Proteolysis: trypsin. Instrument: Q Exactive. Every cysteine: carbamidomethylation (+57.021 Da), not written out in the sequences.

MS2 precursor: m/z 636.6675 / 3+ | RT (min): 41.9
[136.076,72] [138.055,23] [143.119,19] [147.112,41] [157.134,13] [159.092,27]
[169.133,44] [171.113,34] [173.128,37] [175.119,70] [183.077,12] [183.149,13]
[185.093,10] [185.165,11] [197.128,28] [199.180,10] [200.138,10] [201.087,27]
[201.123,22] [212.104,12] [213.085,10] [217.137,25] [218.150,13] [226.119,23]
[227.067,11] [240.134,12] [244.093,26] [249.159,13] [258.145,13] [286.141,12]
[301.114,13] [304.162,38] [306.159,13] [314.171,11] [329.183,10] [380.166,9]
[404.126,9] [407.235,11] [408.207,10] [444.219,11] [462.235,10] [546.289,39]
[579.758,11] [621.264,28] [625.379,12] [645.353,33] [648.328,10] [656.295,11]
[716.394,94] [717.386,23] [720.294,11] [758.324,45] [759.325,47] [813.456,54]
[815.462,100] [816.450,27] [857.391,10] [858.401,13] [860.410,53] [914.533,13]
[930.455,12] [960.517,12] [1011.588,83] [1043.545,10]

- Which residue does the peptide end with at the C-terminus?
  Arginine, i.e. R.

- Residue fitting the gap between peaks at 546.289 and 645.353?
  The spacing of 99.064 matches valine (V), whose residue mass is 99.068.

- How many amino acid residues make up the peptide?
  Residues: 16.

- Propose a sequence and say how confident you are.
  QDKYSM[Oxidation]KPVVAVLEER [secure]

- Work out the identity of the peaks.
  815.46  y7
716.39  y6
1011.59  y9
136.08  imm. Y
175.12  y1
546.29  y4
304.16  y2
645.35  y5
244.09  b2
914.53  y8
227.07  b2-NH3

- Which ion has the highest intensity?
  What appears at m/z 815.462 is y7, namely the last 7 residues (VAVLEER), charge 1+.

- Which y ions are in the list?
  y1, y2, y4, y5, y6, y7, y8 and y9.

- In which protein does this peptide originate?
  Phosphoglycerate kinase (DPMN_103136, A0A9D4H9A4), residues 71 to 86.